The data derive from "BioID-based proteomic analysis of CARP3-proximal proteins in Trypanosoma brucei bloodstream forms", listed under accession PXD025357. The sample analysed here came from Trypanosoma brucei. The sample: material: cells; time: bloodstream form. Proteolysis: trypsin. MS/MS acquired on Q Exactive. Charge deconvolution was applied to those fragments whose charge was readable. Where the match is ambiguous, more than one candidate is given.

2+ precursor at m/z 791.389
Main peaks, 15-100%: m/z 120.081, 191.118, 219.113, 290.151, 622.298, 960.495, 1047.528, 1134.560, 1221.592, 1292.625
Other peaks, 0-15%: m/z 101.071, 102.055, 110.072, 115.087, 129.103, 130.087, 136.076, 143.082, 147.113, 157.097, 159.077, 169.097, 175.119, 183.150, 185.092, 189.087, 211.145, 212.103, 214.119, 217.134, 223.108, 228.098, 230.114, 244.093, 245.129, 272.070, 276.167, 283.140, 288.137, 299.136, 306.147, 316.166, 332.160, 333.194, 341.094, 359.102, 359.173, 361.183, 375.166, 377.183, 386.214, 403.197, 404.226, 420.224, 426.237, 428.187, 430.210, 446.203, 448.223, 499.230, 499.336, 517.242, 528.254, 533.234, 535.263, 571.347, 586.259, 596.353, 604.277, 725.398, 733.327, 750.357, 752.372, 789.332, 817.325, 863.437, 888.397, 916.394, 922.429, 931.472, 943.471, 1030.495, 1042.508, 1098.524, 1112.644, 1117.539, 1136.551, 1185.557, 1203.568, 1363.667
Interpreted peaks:
1221.592: y11
290.151: b3
219.113: b2
1134.560: y10
120.081: F immonium
622.298: y5
1292.625: y12
191.118: a2
750.357: y6
175.119: y1
386.214: y3-18
535.263: y4
143.082: internal AA
863.437: y7
1363.667: y13
230.114: internal QT
430.210: b5-18
214.119: internal AAA
517.242: b6-18
448.223: b5
276.167: y2
183.150: internal PL-28
159.077: internal AS
404.226: y3
115.087: internal AA-28
1030.495: b11-17
604.277: b7-18
212.103: internal QT-18
211.145: internal PL
157.097: internal SP-28
733.327: y6-17
420.224: a5
101.071: Q immonium
426.237: internal SPLQ
185.092: internal SP
1117.539: y10-17
Peptide call: FAAASSSPLQSMQTR
Match probability: 99%
Not ruled out: none in contention
Calculated monoisotopic mass: 1580.7617 Da; Bond coverage: 11 of 14; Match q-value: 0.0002; Species: Trypanosoma brucei